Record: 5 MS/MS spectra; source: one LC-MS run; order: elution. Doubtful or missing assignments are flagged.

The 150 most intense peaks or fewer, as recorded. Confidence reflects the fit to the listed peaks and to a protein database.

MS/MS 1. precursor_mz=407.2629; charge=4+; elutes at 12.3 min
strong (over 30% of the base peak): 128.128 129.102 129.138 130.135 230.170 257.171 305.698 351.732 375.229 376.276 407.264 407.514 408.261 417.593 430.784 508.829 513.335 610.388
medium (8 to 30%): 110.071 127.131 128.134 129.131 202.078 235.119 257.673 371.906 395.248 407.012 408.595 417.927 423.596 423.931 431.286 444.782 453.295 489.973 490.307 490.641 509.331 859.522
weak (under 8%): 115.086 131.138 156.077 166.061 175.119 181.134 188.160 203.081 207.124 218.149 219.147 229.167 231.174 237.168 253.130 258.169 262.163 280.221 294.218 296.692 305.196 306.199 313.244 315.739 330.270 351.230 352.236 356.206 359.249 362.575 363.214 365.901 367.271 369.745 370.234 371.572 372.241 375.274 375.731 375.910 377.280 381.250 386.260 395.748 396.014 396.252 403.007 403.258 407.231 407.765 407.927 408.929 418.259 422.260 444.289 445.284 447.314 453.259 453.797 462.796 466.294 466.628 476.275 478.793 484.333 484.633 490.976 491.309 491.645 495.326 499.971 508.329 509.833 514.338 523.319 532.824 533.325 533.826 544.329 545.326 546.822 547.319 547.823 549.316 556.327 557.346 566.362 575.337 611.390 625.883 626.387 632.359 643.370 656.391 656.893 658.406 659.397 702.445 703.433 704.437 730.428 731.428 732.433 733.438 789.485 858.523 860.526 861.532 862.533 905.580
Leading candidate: [TMT6plex]-KDSVK[TMT6plex]PHK[TMT6plex]
Probability: 55%
Other contenders: none found
Explained peaks: immonium H at 110.071; reporter ion at 127.131; reporter ion at 128.128; reporter ion at 128.134; reporter ion at 129.131; reporter ion at 129.138; reporter ion at 130.135; reporter ion at 131.138; PH-CO internal at 207.124; whole tag at 230.170; whole tag isotope at 231.174; PH internal at 235.119; y2 2+ at 257.171; y2 2+ isotope at 257.673; y3 2+ at 305.698; y3 2+ isotope at 306.199; a1 at 330.270; y1-NH3 at 359.249; b6 3+ at 371.906; b6 3+ isotope at 372.241; y1 at 376.276; y1 isotope at 377.280; parent-NH3 4+ at 403.007; parent-NH3 4+ isotope at 403.258; parent 4+ at 407.264; parent 4+ isotope at 407.514; parent 4+ 2nd isotope at 407.765; b7 3+ at 417.593; b7 3+ isotope at 417.927; b7 3+ 2nd isotope at 418.259; y7 3+ at 423.596; y7 3+ isotope at 423.931; y2-H2O at 495.326; b5 2+ at 508.829; b5 2+ isotope at 509.331; b5 2+ 2nd isotope at 509.833; y2 at 513.335; y2 isotope at 514.338; y3 at 610.388; y3 isotope at 611.390; b7 2+ at 625.883; b7 2+ isotope at 626.387; b4 at 659.397

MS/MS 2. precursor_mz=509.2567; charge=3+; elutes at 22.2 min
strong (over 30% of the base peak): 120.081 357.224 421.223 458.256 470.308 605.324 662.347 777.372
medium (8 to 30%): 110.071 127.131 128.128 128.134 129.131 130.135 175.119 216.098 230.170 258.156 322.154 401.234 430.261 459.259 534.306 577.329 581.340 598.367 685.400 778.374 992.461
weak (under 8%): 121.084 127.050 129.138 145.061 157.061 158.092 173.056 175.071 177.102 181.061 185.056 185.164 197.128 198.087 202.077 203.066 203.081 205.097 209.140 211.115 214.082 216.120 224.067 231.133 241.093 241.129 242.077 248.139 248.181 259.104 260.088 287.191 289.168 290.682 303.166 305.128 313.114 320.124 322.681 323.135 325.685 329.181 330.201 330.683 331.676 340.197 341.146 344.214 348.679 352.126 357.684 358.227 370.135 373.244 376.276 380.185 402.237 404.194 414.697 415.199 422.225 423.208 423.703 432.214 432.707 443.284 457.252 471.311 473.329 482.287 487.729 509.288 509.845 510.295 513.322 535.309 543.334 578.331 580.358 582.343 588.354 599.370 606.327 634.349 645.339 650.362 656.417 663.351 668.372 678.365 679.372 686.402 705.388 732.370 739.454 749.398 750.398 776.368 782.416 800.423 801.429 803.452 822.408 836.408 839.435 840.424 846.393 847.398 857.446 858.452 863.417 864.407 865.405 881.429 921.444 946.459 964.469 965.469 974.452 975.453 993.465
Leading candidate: not identified

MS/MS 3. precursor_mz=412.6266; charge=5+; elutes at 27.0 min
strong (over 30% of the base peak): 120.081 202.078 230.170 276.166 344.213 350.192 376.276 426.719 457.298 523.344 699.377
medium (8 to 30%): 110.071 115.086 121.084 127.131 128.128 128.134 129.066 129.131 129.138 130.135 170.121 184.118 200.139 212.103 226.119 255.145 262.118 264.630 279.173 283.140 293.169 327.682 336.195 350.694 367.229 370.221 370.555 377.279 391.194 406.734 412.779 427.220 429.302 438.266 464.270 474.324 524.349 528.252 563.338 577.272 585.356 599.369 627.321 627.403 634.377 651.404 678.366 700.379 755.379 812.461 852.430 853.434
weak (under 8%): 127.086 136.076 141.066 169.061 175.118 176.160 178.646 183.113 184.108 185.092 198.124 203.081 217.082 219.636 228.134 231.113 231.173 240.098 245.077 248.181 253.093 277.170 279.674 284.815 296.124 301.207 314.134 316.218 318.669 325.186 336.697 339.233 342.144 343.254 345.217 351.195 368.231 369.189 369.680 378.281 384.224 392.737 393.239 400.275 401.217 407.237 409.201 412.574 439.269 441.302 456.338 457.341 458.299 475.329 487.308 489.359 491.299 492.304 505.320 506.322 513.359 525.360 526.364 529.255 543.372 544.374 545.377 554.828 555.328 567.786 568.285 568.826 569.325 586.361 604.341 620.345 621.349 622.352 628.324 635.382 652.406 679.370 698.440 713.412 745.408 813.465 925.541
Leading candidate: [TMT6plex]-HAFNLIAT[Dehydrated]GAPQVHDTR
Probability: 85%
Other contenders: none found
Modified residues: a TMT 6/10/11-plex tag on the N-terminus and dehydration on T8
Molecular formula: C89[13C]4H144N27[15N]O25
Monoisotopic mass: 2058.0962 Da
Intensity explained: 54%
Order not shown by the fragments: A7-G9
Explained peaks: immonium H at 110.071; immonium F at 120.081; immonium F isotope at 121.084; reporter ion at 127.131; reporter ion at 128.128; reporter ion at 128.134; GA internal at 129.066; reporter ion at 129.131; reporter ion at 129.138; reporter ion at 130.135; T[Dehydrated]G internal at 141.066; y1 at 175.118; b1 2+ at 184.118; PQ-CO internal at 198.124; NL-CO internal at 200.139; AT[Dehydrated]G internal at 212.103; DT internal at 217.082; b2 2+ at 219.636; PQ internal at 226.119; NL internal at 228.134; whole tag at 230.170; whole tag isotope at 231.173; HD internal at 253.093; FN internal at 262.118; y4 2+ at 264.630; y2 at 276.166; y2 isotope at 277.170; AT[Dehydrated]GA internal at 283.140; y7 3+ at 284.815; b3 2+ at 293.169; PQV internal at 325.186; a1 at 339.233; b4 2+ at 350.192; b4 2+ isotope at 350.694; b4 2+ 2nd isotope at 351.195; b1 at 367.229; b1 isotope at 368.231; y6-H2O 2+ at 369.189; y6-NH3 2+ at 369.680; y3 at 391.194; b5 2+ at 406.734; b5 2+ isotope at 407.237; y7 2+ at 426.719; y7 2+ isotope at 427.220; b2 at 438.266; b2 isotope at 439.269; y4 at 528.252; y4 isotope at 529.255; y11 2+ at 567.786; y11 2+ isotope at 568.285; b9 2+ at 568.826; b9 2+ isotope at 569.325; PQVHD internal at 577.272; b10 2+ at 604.341; y5 at 627.321; y5 isotope at 628.324; b4 at 699.377; b4 isotope at 700.379; y6 at 755.379; b5 at 812.461; b5 isotope at 813.465; y7 at 852.430; y7 isotope at 853.434; b6 at 925.541

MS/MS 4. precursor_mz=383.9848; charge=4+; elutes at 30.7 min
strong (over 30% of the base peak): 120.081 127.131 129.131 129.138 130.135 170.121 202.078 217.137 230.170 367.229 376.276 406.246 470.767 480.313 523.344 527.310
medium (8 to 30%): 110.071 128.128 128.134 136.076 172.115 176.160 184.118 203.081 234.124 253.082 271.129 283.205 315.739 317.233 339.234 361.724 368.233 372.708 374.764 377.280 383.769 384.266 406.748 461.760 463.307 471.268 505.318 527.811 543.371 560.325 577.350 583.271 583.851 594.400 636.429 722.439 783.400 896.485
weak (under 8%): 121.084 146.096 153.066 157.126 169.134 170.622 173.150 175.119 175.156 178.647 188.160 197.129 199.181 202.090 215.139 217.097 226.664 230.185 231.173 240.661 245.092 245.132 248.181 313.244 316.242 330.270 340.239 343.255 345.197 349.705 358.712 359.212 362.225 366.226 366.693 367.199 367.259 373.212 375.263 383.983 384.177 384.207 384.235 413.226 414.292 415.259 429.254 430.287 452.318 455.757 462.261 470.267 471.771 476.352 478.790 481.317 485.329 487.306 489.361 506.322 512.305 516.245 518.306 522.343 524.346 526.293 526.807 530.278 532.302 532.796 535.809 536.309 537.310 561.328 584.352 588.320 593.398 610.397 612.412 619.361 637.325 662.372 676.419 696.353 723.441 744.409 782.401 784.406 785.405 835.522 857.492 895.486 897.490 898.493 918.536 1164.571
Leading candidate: no confident match

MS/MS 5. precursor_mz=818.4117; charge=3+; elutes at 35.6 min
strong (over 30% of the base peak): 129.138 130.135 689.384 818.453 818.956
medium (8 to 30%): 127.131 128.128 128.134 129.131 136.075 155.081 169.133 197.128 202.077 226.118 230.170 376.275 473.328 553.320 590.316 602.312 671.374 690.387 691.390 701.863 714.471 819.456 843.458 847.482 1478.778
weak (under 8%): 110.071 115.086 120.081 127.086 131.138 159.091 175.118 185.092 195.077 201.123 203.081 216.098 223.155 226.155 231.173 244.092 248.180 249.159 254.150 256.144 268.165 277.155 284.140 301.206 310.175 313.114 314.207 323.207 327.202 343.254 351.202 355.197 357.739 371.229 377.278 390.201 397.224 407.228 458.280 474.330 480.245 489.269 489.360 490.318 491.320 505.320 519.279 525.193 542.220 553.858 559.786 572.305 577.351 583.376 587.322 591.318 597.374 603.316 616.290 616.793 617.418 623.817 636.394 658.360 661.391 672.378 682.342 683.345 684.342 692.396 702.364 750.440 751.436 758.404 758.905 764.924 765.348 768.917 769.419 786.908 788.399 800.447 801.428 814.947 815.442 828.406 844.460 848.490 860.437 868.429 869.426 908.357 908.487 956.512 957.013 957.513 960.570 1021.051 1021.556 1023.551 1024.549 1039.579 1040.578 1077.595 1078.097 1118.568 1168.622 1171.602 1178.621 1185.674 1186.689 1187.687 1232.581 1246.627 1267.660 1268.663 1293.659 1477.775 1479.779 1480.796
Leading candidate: [TMT6plex]-C[Carbamidomethyl]VTVPGPVENNGC[Carbamidomethyl]PVATTGPVV
Probability: 90%
Other contenders: none found
Modified residues: a TMT 6/10/11-plex tag on the N-terminus, carbamidomethylation on C1 and carbamidomethylation on C13
Molecular formula: C102[13C]4H174N27[15N]O34S2
Monoisotopic mass: 2452.2293 Da
Intensity explained: 31%
Order not shown by the fragments: P5-G6, P7-V8, N10-T18, P20-V22
Explained peaks: reporter ion at 127.131; reporter ion at 128.128; reporter ion at 128.134; reporter ion at 129.131; reporter ion at 129.138; reporter ion at 130.135; reporter ion at 131.138; whole tag at 230.170; whole tag isotope at 231.173; y3 at 314.207; y4 at 371.229; b1 at 390.201; b2 at 489.269; b3-H2O at 572.305; b3 at 590.316; b3 isotope at 591.318; a4 at 661.391; b4-H2O at 671.374; b4-H2O isotope at 672.378; b4 at 689.384; b4 isotope at 690.387; b4 2nd isotope at 691.390; b4 3rd isotope at 692.396; b6 at 843.458; b6 isotope at 844.460; b8 at 1039.579; b8 isotope at 1040.578; b9 at 1168.622

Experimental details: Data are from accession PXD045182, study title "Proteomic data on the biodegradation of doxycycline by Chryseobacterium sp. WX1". Origin (species): Chryseobacterium sp. P567. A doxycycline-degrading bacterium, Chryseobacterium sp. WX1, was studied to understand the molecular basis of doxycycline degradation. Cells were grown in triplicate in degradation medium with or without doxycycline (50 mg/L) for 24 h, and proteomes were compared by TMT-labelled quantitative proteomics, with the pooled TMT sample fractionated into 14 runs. Sample conditions: strain: WX1; material: cells; time: 24 h; medium: doxycycline degradation medium. Digested with trypsin. Instrument and fragmentation method: Orbitrap Exploris 480, HCD.